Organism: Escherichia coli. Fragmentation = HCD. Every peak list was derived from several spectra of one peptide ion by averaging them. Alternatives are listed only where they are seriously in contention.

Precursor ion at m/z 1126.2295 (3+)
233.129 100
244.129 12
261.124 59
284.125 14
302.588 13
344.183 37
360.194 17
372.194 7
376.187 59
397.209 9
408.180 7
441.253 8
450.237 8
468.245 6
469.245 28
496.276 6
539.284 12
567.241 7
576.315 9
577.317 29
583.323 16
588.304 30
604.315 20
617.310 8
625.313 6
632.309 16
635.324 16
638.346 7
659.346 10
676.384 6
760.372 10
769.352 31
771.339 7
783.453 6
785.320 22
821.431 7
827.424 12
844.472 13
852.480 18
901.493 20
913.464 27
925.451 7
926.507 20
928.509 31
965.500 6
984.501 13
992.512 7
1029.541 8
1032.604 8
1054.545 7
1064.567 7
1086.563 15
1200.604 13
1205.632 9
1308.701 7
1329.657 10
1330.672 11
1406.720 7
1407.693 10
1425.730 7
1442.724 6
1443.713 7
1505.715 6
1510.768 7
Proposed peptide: LMTAFAPYN[Deamidated]N[Deamidated]PQVAVAMILENGGAGPAVGTLMR
Probability: 65%
Next best: LMTAFAPYN[Deamidated]NPQVAVAMILEN[Deamidated]GGAGPAVGTLMR [15%]; LMTAFAPYNN[Deamidated]PQVAVAMILEN[Deamidated]GGAGPAVGTLMR [10%]
Protein match: Peptidoglycan D,D-transpeptidase MrdA (mrdA, P0AD65); Position in protein: 573-605
Assignments under the best match:
577.317 y5+
617.310 b6-H2O+
635.324 b6+
659.346 y6-NH3+
676.384 y6+
827.424 y8-NH3+
844.472 y8+
901.493 y9+
1029.541 y11+
1086.563 y12+
1200.604 y13+
1329.657 y14+
1330.672 y14+ iso1
1425.730 y15-NH3+
1442.724 y15+
1443.713 y15+ iso1